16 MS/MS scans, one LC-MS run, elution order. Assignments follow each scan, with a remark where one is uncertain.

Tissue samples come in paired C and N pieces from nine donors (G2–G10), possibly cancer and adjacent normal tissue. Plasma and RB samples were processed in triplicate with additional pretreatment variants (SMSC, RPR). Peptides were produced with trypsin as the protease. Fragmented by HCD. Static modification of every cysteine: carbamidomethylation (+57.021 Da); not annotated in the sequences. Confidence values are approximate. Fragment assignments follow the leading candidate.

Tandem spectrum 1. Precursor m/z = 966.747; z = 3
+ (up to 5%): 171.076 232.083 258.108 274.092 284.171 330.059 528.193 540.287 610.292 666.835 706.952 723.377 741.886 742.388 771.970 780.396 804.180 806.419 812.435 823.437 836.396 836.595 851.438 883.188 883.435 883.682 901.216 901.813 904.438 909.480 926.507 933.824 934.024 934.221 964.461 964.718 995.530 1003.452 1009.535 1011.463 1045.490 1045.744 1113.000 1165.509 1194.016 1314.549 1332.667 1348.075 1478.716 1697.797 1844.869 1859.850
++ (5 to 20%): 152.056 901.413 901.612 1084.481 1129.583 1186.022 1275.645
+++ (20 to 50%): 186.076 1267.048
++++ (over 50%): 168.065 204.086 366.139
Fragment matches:
m/z 168.065: HexNAc-2H2O oxonium
m/z 186.076: HexNAc-H2O oxonium
m/z 204.086: HexNAc oxonium
m/z 284.171: y2
m/z 366.139: HexHexNAc oxonium
m/z 528.193: Hex2HexNAc oxonium
m/z 666.835: Y2(2+)
m/z 780.396: b7
m/z 926.507: Y0
m/z 1129.583: Y1
m/z 1275.645: Y1+Fuc
m/z 1332.667: Y2
m/z 1478.716: Y2+Fuc
Sequences that fit: {"N[+1971.7189]QSSLLHK": "fairly high"}
Calculated monoisotopic mass: 2897.2170 Da
Neutral mass: 2897.219 Da

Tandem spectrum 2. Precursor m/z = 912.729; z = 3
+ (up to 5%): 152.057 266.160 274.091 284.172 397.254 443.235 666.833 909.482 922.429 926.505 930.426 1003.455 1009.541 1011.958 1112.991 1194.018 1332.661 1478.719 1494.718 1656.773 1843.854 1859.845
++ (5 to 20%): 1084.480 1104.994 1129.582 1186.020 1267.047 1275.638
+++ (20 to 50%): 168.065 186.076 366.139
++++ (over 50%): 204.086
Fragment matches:
m/z 168.065: HexNAc-2H2O oxonium
m/z 186.076: HexNAc-H2O oxonium
m/z 204.086: HexNAc oxonium
m/z 266.160: y2-H2O
m/z 284.172: y2
m/z 366.139: HexHexNAc oxonium
m/z 397.254: y3
m/z 666.833: Y2(2+)
m/z 926.505: Y0
m/z 1129.582: Y1
m/z 1275.638: Y1+Fuc
m/z 1332.661: Y2
m/z 1478.719: Y2+Fuc
m/z 1494.718: Y3
m/z 1656.773: Y4
Sequences that fit: {"N[+1809.6661]QSSLLHK": "fairly high"}
Calculated monoisotopic mass: 2735.1642 Da
Neutral mass: 2735.165 Da

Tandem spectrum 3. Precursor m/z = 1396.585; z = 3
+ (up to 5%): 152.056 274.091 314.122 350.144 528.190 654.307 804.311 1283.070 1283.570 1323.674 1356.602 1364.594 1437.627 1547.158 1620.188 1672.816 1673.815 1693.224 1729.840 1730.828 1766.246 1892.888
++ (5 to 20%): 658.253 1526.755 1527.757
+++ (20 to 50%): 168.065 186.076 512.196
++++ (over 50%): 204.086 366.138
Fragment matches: no assignments
Sequences that fit: no peptide assigned
Neutral mass: 4186.733 Da

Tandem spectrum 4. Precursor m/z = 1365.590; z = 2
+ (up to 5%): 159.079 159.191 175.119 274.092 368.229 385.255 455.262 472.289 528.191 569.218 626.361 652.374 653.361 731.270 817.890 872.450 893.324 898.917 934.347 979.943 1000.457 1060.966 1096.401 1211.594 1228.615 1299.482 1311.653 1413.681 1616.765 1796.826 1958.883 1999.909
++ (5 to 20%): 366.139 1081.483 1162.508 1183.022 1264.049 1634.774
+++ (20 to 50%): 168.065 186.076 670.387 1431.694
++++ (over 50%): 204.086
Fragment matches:
m/z 168.065: HexNAc-2H2O oxonium
m/z 175.119: y1
m/z 186.076: HexNAc-H2O oxonium
m/z 204.086: HexNAc oxonium
m/z 366.139: HexHexNAc oxonium
m/z 368.229: y3-NH3
m/z 385.255: y3
m/z 455.262: y4-NH3
m/z 472.289: y4
m/z 528.191: Hex2HexNAc oxonium
m/z 652.374: y6-H2O
m/z 653.361: y6-NH3
m/z 670.387: y6
m/z 817.890: Y2(2+)
m/z 872.450: y8
m/z 898.917: Y3(2+)
m/z 979.943: Y4(2+)
m/z 1060.966: Y5(2+)
m/z 1228.615: Y0
m/z 1431.694: Y1
m/z 1634.774: Y2
m/z 1796.826: Y3
m/z 1958.883: Y4
Sequences that fit: {"EN[+1501.5553]ISDPTSPLR": "fairly high"}
Calculated monoisotopic mass: 2729.1649 Da
Neutral mass: 2729.165 Da

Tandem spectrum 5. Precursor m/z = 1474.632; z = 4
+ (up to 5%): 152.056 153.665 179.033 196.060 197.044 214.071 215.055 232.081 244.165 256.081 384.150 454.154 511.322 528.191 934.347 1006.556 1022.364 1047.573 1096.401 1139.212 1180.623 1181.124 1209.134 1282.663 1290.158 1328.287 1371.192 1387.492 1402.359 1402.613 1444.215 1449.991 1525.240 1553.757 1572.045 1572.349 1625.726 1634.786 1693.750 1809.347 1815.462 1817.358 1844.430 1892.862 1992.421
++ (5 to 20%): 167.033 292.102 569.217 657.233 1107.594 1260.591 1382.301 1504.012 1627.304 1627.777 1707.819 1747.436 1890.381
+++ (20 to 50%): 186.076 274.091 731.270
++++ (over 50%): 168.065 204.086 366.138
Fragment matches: no assignments
Sequences that fit: unassigned
Neutral mass: 5894.499 Da

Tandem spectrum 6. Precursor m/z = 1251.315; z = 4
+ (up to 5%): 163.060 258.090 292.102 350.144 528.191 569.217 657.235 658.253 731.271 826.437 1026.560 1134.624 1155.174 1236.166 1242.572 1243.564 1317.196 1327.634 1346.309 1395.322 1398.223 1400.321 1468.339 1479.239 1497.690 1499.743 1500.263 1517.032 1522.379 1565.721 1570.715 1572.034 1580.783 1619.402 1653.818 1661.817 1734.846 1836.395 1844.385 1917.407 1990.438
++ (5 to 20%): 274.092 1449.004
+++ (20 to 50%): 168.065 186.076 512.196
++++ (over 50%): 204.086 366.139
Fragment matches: no assignments
Sequences that fit: no confident match
Neutral mass: 5001.231 Da

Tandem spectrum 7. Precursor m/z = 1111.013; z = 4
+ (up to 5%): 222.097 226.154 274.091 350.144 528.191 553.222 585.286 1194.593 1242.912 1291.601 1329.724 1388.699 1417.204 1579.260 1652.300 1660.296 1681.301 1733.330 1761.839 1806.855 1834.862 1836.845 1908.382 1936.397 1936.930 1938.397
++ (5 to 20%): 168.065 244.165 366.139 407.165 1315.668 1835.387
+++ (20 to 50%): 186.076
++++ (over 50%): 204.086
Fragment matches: no assignments
Sequences that fit: no reliable match
Neutral mass: 4440.023 Da

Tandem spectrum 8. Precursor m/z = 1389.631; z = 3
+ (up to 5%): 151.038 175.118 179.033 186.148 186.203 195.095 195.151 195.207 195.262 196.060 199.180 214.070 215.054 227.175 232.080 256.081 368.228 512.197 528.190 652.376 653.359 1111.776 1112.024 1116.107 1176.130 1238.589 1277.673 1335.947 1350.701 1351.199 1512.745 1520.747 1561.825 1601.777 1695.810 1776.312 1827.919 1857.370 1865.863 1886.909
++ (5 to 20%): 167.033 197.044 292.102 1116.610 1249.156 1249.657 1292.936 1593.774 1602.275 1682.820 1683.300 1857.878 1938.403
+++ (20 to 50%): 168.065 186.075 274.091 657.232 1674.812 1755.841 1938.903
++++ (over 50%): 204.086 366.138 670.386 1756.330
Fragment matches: no assignments
Sequences that fit: unknown
Neutral mass: 4165.871 Da

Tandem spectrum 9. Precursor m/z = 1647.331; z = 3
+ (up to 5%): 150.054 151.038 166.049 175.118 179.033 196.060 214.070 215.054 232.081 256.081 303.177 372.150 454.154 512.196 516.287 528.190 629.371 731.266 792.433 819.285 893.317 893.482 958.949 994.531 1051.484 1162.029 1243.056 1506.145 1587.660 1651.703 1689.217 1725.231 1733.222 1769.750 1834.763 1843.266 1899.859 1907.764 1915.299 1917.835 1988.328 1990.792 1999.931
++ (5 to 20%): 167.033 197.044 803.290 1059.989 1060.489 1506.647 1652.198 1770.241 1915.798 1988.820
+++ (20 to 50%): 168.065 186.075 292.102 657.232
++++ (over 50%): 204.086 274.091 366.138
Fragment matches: no assignments
Sequences that fit: not identified
Neutral mass: 4938.971 Da

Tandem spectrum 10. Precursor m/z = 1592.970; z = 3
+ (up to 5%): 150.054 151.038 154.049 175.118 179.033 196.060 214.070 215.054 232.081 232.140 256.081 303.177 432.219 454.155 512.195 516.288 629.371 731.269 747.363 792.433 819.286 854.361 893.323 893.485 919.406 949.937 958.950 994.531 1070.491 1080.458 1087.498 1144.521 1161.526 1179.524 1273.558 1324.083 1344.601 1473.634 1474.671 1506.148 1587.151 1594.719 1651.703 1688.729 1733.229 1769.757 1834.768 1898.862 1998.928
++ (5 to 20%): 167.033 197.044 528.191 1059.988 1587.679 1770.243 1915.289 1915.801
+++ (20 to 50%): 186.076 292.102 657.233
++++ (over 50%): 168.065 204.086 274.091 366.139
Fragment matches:
m/z 168.065: HexNAc-2H2O oxonium
m/z 175.118: y1
m/z 186.076: HexNAc-H2O oxonium
m/z 204.086: HexNAc oxonium
m/z 274.091: NeuAc-H2O oxonium
m/z 292.102: NeuAc oxonium
m/z 303.177: y2
m/z 366.139: HexHexNAc oxonium
m/z 516.288: y4
m/z 528.191: Hex2HexNAc oxonium
m/z 629.371: y5
m/z 657.233: HexHexNAcNeuAc oxonium
m/z 792.433: y6
m/z 893.485: y7
m/z 994.531: y8
m/z 1059.988: Y1(2+)
m/z 1161.526: Y2(2+)
Sequences that fit: {"QDQCIYNTTYLNVQR plus an N-glycan near 2861 Da; its composition is open": "fairly high"}
Neutral mass: 4775.888 Da

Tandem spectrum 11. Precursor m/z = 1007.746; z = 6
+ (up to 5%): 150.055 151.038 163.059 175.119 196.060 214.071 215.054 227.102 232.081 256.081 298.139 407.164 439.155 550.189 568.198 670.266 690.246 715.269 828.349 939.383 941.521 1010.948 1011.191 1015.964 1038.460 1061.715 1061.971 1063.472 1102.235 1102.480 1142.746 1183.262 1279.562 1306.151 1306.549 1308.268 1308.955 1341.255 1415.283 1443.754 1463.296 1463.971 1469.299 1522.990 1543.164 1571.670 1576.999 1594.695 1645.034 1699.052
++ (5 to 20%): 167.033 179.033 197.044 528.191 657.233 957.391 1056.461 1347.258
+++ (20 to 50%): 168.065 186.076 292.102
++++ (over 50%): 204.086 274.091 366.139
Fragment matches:
m/z 168.065: HexNAc-2H2O oxonium
m/z 175.119: y1
m/z 186.076: HexNAc-H2O oxonium
m/z 204.086: HexNAc oxonium
m/z 227.102: PE internal
m/z 274.091: NeuAc-H2O oxonium
m/z 292.102: NeuAc oxonium
m/z 298.139: PEA internal
m/z 366.139: HexHexNAc oxonium
m/z 439.155: b4
m/z 528.191: Hex2HexNAc oxonium
m/z 550.189: b5-H2O
m/z 568.198: b5
m/z 657.233: HexHexNAcNeuAc oxonium
m/z 670.266: PEAQED internal
m/z 715.269: b6
m/z 828.349: b7
m/z 939.383: b8-H2O
m/z 957.391: b8
m/z 1056.461: b9
m/z 1279.562: Y0(3+)
m/z 1347.258: Y1(3+)
m/z 1522.990: Y4(3+)
m/z 1576.999: Y5(3+)
Sequences that fit: {"EGDHEFLEVPEAQEDVEATFPVHQPGN[+2204.7724]YSCSYR": "fairly high"}
Calculated monoisotopic mass: 6040.4421 Da
Neutral mass: 6040.432 Da

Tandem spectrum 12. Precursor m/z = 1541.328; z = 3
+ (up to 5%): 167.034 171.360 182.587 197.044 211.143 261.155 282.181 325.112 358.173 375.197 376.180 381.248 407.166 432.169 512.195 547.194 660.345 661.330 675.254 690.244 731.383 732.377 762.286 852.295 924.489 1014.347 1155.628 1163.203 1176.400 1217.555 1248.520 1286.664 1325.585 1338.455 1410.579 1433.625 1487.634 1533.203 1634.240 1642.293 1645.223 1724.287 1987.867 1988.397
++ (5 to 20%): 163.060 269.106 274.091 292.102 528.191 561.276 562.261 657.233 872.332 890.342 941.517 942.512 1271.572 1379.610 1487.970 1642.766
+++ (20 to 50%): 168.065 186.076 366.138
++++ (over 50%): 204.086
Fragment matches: no assignments
Sequences that fit: no peptide assigned
Neutral mass: 4620.962 Da

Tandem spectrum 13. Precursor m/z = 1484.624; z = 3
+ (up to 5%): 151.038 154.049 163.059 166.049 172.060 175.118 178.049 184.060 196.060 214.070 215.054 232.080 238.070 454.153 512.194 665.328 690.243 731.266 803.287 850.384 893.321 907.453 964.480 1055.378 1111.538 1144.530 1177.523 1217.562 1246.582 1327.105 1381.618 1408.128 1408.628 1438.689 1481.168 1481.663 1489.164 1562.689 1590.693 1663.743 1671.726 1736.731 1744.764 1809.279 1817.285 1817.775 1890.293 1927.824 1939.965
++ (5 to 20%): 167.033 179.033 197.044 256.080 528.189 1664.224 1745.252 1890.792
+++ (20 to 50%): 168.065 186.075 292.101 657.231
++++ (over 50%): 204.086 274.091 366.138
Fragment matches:
m/z 168.065: HexNAc-2H2O oxonium
m/z 175.118: y1
m/z 186.075: HexNAc-H2O oxonium
m/z 204.086: HexNAc oxonium
m/z 274.091: NeuAc-H2O oxonium
m/z 292.101: NeuAc oxonium
m/z 366.138: HexHexNAc oxonium
m/z 528.189: Hex2HexNAc oxonium
m/z 657.231: HexHexNAcNeuAc oxonium
m/z 665.328: b6
m/z 907.453: b8
m/z 964.480: b9
m/z 1111.538: b10
m/z 1144.530: Y1(2+)
m/z 1327.105: Y3(2+)
m/z 1408.128: Y4(2+)
m/z 1408.628: Y4(2+) isotope
m/z 1438.689: b13
m/z 1489.164: Y5(2+)
Sequences that fit: {"LDAFFALEGFPTEPNSSSR with an N-glycan of about 2367 Da, composition not settled": "fairly high"}
Neutral mass: 4450.850 Da

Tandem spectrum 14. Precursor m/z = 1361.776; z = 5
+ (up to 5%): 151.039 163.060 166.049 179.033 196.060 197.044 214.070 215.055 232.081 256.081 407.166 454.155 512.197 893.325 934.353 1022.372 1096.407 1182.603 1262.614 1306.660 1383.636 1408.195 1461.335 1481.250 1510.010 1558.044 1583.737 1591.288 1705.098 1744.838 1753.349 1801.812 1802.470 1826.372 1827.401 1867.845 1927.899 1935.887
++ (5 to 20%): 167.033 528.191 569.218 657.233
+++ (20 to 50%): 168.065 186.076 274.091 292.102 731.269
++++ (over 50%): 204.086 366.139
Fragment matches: no assignments
Sequences that fit: unknown
Neutral mass: 6803.844 Da

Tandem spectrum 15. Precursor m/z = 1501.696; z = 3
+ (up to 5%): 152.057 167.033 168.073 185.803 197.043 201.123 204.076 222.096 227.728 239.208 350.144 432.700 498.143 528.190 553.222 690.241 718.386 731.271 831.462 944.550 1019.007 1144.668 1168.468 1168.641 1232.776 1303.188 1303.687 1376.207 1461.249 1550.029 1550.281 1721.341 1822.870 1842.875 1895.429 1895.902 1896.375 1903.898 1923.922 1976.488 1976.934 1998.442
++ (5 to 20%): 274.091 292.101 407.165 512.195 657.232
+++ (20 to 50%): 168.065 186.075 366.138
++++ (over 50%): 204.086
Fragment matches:
m/z 168.065: HexNAc-2H2O oxonium
m/z 186.075: HexNAc-H2O oxonium
m/z 201.123: b2
m/z 204.086: HexNAc oxonium
m/z 274.091: NeuAc-H2O oxonium
m/z 292.101: NeuAc oxonium
m/z 366.138: HexHexNAc oxonium
m/z 512.195: HexHexNAcFuc oxonium
m/z 528.190: Hex2HexNAc oxonium
m/z 657.232: HexHexNAcNeuAc oxonium
m/z 718.386: y6
m/z 831.462: y7
m/z 944.550: y8
m/z 1144.668: y10
m/z 1303.188: Y1(2+)
m/z 1303.687: Y1(2+) isotope
m/z 1376.207: Y1+Fuc(2+)
Sequences that fit: {"LSLLEEPGN[+2100.7615]GTFTVILNQLTSR": "fairly high"}
Calculated monoisotopic mass: 4502.0468 Da
Neutral mass: 4502.066 Da

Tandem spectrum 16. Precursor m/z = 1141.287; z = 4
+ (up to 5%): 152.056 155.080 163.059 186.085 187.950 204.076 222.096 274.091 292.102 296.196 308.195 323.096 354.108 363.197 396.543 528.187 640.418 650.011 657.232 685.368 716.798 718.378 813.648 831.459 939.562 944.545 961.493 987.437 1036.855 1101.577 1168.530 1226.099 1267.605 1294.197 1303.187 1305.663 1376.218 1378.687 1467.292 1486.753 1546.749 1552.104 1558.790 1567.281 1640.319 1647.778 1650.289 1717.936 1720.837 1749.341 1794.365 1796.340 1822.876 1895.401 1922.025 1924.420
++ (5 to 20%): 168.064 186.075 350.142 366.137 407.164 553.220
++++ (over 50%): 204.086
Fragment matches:
m/z 155.080: PG internal
m/z 168.064: HexNAc-2H2O oxonium
m/z 186.075: HexNAc-H2O oxonium
m/z 204.086: HexNAc oxonium
m/z 296.196: b3-H2O
m/z 363.197: y3
m/z 366.137: HexHexNAc oxonium
m/z 528.187: Hex2HexNAc oxonium
m/z 685.368: b6
m/z 718.378: y6
m/z 831.459: y7
m/z 944.545: y8
m/z 1101.577: y20(2+)
m/z 1303.187: Y1(2+)
m/z 1376.218: Y1+Fuc(2+)
m/z 1647.778: Y5(2+)
m/z 1717.936: y16
Sequences that fit: {"LSLLEEPGNGTFTVILNQLTSR plus an N-glycan near 2159 Da; its composition is open, taking the precursor as the M+1 isotope peak": "fairly high"}
Neutral mass: 4561.119 Da